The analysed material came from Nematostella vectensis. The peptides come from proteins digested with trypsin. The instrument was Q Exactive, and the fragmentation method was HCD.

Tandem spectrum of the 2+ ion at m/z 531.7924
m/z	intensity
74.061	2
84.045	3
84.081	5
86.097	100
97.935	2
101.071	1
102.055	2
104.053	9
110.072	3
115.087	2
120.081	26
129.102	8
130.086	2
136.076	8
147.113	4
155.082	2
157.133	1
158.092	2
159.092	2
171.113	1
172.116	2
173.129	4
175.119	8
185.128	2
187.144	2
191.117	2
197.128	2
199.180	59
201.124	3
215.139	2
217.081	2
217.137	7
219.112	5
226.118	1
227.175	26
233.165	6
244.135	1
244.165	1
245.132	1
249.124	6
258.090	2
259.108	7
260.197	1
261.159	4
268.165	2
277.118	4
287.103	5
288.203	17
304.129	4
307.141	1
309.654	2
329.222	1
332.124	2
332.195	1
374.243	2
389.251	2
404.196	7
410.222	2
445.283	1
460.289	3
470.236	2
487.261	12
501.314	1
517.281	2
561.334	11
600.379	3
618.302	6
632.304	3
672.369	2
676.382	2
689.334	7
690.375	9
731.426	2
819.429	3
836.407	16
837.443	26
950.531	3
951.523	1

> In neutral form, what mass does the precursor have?
M = (m/z − 1.00728) × 2 = 1061.570 Da.

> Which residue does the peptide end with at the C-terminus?
Arginine, written R.

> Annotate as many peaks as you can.
175.119: y1, 487.261: y4, 244.135: y4^2, 618.302: y5, 309.654: y5^2, 689.334: y6, 836.407: y7, 227.175: b2, 374.243: b3, 445.283: b4, 158.092: y1-NH3, 470.236: y4-NH3, 199.180: a2, 191.117: int. FA-CO, 219.112: int. FA, 226.118: int. PQ, 233.165: int. IF-CO, 261.159: int. IF, 332.195: int. IFA, 84.045: Q-NH3 immonium, 86.097: L/I immonium, 101.071: Q immonium, 104.053: M immonium, 120.081: F immonium

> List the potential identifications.
LIFAMPQSR (confidence 0.99)

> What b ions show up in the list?
b2, b3 and b4.

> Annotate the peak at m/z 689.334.
The ion y6 gives the peak at m/z 689.334; it corresponds to the last 6 residues (AMPQSR), charge 1+.